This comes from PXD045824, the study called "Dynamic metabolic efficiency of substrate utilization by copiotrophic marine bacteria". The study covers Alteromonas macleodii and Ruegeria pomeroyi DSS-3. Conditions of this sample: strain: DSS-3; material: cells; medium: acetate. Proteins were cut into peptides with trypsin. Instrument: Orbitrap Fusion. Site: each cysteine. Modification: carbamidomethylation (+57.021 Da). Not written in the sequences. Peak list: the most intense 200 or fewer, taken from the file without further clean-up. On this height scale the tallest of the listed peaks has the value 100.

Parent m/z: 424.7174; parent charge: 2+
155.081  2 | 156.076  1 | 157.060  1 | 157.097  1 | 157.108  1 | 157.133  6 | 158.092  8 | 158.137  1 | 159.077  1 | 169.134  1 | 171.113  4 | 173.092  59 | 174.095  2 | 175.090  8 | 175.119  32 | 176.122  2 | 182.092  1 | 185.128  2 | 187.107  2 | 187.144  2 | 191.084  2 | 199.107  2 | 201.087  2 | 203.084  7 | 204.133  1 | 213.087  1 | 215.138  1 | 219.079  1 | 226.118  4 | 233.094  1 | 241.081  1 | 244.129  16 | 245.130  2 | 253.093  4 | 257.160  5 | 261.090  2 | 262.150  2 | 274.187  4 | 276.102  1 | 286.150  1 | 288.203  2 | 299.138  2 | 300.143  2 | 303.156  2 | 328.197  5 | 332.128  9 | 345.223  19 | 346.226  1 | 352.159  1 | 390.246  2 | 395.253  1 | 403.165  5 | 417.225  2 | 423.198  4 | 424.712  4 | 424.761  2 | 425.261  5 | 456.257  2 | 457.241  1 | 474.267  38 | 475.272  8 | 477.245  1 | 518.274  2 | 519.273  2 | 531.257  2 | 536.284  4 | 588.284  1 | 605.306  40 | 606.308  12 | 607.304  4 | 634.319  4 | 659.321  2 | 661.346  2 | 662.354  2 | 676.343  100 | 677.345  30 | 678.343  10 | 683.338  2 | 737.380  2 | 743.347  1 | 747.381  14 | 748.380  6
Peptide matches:
* TAAMEAVR | 99%
PTMs: none | Molecular formula: C34H61N11O12S | Mass error: -2.3 ppm | Matched intensity: 83% | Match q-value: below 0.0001 | Protein match: Acetyl-coenzyme A carboxylase carboxyl transferase subunit alpha (accA, Q5LME7) | Position in protein: 277-284 | Order taken from the database: none
Labelled peaks:
676.343  y6
173.092  b2
605.306  y5
474.267  y4
175.119  y1
677.345  y6 iso1
345.223  y3
244.129  b3
747.381  y7
606.308  y5 iso1
678.343  y6 iso2
332.128  AME internal
158.092  y1-NH3
475.272  y4 iso1
175.090  AM-CO internal
203.084  AM internal
748.380  y7 iso1
257.160  y2-NH3
328.197  y3-NH3
403.165  AAME internal
171.113  AV internal
274.187  y2
226.118  b3-H2O
261.090  ME internal
174.095  b2 iso1
155.081  b2-H2O
201.087  EA internal
303.156  y5(2+)
456.257  y4-H2O
659.321  y6-NH3
245.130  b3 iso1
176.122  y1 iso1
457.241  y4-NH3
346.226  y3 iso1
588.284  y5-NH3
233.094  ME-CO internal
157.108  y1-H2O
Apparently also in the isolation window: DHVALVEDSRK (3+), giving b2 253.093, b3 352.159, y3 390.246, b4 423.198, b5 536.284, y5 634.319